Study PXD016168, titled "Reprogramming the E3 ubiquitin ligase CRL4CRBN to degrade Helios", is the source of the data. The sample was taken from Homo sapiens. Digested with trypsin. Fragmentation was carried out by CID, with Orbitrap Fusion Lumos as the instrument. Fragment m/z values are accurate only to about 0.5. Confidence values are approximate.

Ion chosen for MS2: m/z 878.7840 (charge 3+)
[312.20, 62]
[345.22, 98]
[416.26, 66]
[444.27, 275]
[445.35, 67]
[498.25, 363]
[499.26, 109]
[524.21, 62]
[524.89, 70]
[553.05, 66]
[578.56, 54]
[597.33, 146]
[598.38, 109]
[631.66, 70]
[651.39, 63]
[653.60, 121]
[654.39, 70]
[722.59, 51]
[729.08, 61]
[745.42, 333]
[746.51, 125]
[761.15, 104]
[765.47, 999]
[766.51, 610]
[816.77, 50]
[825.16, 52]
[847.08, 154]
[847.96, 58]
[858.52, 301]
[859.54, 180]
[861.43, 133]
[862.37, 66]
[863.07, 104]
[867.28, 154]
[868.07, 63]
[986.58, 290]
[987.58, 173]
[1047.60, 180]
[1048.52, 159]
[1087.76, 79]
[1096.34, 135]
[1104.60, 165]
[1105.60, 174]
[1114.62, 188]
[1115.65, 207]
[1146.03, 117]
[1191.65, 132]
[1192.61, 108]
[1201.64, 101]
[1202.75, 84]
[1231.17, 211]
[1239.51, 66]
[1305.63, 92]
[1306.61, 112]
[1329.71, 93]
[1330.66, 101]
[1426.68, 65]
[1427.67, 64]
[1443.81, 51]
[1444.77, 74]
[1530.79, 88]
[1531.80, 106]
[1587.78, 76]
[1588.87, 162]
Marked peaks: 312.20: y_2, 345.22: b_1, 416.26: a_2, 444.27: b_2, 445.35: b_2 13C, 498.25: y_3, 499.26: y_3 13C, 524.21: y_9^2, 553.05: y_10^2, 597.33: y_4, 651.39: y_5-NH3, 653.60: y_12^2, 722.59: b_11^2, 745.42: b_5, 746.51: b_5 13C, 761.15: y_14^2, 765.47: y_6, 766.51: y_6 13C, 825.16: y_15^2, 858.52: b_6, 859.54: b_6 13C, 986.58: b_7, 987.58: b_7 13C, 1047.60: y_9, 1096.34: y_20^2, 1104.60: y_10, 1114.62: b_8, 1146.03: y_21^2, 1191.65: y_11, 1192.61: y_11 13C, 1201.64: b_9, 1202.75: b_9 13C, 1305.63: y_12, 1329.71: b_10, 1426.68: b_11-NH3, 1427.67: b_11-NH3 13C, 1443.81: b_11, 1530.79: b_12, 1587.78: b_13
Top hit: (+229.16)-DVPGFLQQSQNSGPGQPAVWHR
Estimated probability: 99%
PTMs: a TMT 6/10/11-plex tag on the N-terminus | Chemical formula: C114[13C]4H177N34[15N]O34 | Calculated mass: 2633.3302 Da | Matched intensity: 71% | Cleavages seen: 15 of 21 | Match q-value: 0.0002 | Neutral mass: 2633.330 Da